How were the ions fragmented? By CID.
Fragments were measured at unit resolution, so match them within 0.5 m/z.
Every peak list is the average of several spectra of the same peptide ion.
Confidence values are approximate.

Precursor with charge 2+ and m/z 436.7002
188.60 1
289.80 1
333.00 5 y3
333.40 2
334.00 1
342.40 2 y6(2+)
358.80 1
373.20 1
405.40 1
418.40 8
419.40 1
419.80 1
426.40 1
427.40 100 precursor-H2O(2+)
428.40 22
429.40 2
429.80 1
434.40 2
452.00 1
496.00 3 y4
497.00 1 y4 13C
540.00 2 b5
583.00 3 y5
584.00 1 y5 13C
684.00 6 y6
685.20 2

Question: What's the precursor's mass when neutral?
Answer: Computed: 871.386 Da. Method: (m/z − 1.00728) × 2.

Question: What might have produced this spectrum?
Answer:
1. GMTSYGTR, probability 90%

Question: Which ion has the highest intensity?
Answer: m/z 427.40 corresponds to precursor-H2O(2+), i.e. the whole peptide after loss of water.

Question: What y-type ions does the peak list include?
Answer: y3, y4, y5 and y6.

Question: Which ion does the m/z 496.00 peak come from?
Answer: The ion y4 accounts for m/z 496.00: the last 4 residues (YGTR), charge 1+.